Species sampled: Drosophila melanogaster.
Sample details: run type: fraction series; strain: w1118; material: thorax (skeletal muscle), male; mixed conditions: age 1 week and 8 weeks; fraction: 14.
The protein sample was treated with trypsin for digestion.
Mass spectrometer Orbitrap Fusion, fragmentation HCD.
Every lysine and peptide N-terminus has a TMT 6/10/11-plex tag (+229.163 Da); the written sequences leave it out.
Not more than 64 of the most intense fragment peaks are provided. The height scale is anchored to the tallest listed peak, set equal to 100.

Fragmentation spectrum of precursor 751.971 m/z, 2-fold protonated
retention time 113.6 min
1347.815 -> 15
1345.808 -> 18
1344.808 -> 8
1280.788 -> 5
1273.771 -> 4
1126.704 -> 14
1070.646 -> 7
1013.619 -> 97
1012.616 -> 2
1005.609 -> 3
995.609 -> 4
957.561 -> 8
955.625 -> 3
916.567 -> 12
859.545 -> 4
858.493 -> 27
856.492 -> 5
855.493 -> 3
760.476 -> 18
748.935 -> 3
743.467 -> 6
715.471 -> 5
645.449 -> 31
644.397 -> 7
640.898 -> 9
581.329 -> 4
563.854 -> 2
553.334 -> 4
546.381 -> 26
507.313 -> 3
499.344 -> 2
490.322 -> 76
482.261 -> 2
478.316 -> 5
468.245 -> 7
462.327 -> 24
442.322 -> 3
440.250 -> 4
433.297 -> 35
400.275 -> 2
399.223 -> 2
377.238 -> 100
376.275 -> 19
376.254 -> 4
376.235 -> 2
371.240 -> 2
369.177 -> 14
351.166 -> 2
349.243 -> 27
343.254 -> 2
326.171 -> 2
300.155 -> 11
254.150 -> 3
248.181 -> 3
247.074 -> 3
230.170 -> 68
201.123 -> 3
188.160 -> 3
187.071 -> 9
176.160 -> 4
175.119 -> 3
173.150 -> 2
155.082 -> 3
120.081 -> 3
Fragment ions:
y1 +K 376.275
y2 +G 433.297
y3 +L 546.381
y4 +V 645.449
y5 +D 760.476
y6 +V 859.545
y7 +G 916.567
y8 +P 1013.619
y8^2+ 507.313
y9 +L 1126.704
y9^2+ 563.854
b1 +F 377.238
b2 +L 490.322
b4 +PG 644.397
b5 +V 743.467
b6 +D 858.493
b7 +V 957.561
b8 +L 1070.646
y8-18 995.609
a1 349.243
a2 462.327
a5 715.471
PG internal 155.082
PGV internal 254.150
PGVD internal 369.177
PGVDV internal 468.245
PGVDVL internal 581.329
imm F 120.081
intact tag 230.170
Best match: FLPGVDVLGK 0.99
PTMs: only the fixed ones
Calculated mass: 1501.9274 Da
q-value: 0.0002
Protein: NFU1 iron-sulfur cluster scaffold homolog, mitochondrial (CG32500, Q8SY96)
Protein's organism: Drosophila melanogaster
Residues the ladder does not order: none